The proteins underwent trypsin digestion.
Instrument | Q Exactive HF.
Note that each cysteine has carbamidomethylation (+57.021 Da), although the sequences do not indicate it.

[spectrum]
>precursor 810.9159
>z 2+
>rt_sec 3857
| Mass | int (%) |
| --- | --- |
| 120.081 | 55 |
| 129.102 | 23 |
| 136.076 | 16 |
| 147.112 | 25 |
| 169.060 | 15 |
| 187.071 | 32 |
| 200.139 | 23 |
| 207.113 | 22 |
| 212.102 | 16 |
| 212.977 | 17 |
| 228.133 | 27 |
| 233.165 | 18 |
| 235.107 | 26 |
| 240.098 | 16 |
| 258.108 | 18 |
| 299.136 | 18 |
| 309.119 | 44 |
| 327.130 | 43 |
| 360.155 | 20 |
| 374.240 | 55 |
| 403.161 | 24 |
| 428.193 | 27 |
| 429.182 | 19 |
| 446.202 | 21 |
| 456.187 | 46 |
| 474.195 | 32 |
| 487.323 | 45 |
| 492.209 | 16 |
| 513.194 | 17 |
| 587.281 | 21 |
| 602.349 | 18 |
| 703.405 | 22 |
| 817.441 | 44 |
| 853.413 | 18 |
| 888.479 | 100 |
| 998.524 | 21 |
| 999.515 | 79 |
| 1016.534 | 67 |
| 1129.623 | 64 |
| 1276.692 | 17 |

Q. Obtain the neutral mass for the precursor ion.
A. 1619.817 Da, where the mass equals 2 times (m/z − 1.00728).

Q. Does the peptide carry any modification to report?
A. No modification to report.

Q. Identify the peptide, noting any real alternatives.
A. EGASFIQANTDINIK (confidence 99%)

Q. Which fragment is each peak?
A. 888.479 y8, 999.515 y9-NH3, 1016.534 y9, 1129.623 y10, 374.240 y3, 120.081 immonium F, 487.323 y4, 817.441 y7, 327.130 b4-H2O, 474.195 b5-H2O, 187.071 b2, 228.133 int(IN), 235.107 int(SF), 147.112 y1, 200.139 int(IN-CO), 129.102 y1-H2O, 703.405 y6, 207.113 int(SF-CO), 998.524 y9-H2O, 587.281 b6-H2O, 258.108 b3, 602.349 y5, 1276.692 y11, 240.098 b3-H2O, 492.209 b5, 169.060 b2-H2O

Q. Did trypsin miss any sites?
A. Zero.

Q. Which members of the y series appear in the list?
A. y1, y3, y4, y5, y6, y7, y8, y9, y10 and y11.

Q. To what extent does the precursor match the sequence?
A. Compared with the calculated m/z (810.9150), the error amounts to +1.1 ppm.